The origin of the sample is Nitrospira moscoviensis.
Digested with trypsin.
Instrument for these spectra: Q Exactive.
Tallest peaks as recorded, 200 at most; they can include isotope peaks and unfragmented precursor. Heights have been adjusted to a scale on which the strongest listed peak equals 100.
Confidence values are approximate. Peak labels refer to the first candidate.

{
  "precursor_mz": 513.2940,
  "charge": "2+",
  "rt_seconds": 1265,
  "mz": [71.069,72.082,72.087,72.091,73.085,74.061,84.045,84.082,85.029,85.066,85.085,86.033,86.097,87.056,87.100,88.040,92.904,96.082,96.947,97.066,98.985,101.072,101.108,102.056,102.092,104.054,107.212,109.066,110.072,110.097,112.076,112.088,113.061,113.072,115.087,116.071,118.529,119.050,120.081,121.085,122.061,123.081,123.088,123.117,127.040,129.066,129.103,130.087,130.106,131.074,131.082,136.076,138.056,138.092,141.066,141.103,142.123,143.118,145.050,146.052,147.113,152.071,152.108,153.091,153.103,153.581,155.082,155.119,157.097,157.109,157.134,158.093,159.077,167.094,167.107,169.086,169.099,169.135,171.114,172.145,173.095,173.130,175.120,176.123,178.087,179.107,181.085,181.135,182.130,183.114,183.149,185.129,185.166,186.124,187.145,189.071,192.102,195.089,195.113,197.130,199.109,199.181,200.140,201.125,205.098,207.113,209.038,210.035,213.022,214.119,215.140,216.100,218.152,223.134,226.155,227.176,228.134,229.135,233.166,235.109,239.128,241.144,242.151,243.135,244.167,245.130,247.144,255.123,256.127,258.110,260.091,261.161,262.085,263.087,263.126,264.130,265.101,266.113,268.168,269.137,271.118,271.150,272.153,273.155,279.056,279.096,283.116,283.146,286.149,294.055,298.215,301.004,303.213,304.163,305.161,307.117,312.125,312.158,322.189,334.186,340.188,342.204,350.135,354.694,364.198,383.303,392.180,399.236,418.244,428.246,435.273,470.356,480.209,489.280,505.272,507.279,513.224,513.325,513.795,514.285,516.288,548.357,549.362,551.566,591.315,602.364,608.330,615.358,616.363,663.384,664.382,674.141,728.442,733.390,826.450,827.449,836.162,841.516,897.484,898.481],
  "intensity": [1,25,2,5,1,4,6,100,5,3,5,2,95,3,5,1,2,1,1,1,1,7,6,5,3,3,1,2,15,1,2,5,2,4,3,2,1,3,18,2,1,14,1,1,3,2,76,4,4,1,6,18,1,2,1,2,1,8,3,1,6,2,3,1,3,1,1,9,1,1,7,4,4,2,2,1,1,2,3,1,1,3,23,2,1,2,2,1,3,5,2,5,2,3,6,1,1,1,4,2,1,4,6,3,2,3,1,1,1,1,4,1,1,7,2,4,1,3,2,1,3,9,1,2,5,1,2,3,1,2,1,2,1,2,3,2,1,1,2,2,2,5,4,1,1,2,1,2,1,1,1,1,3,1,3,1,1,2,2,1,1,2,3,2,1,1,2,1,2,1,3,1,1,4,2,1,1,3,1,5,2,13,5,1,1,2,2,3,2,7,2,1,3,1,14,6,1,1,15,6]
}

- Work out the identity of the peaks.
  175.120 is y1 +R | 322.189 is y2 +F | 435.273 is y3 +L | 548.357 is y4 +L | 663.384 is y5 +D | 826.450 is y6 +Y | 897.484 is y7 +A | 200.140 is b2 +KA | 591.315 is b5 +YDL | 157.109 is y1-H2O | 158.093 is y1-NH3 | 305.161 is y2-NH3 | 418.244 is y3-NH3 | 182.130 is b2-H2O | 183.114 is b2-NH3 | 101.108 is a1 | 172.145 is a2 | 342.204 is internal DLL | 350.135 is internal AYD | 392.180 is internal YDL | 84.082 is imm K-NH3 | 86.097 is imm L/I | 88.040 is imm D | 112.088 is imm R-NH3 | 120.081 is imm F | 136.076 is imm Y | 85.085 is imm K-NH3 iso1 | 87.100 is imm L/I iso1 | 121.085 is imm F iso1 | 176.123 is y1 iso1 | 549.362 is y4 iso1 | 664.382 is y5 iso1 | 827.449 is y6 iso1 | 898.481 is y7 iso1

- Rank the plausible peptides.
  - KAYDLLFR (0.99)

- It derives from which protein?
  Acyl-[acyl-carrier-protein]--UDP-N-acetylglucosamine O-acyltransferase (lpxA, A0A0K2GG54), residues 213 to 220.

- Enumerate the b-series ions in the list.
  b2 and b5.

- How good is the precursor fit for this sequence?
  The theoretical m/z is 513.2926, which gives an error of +2.8 ppm.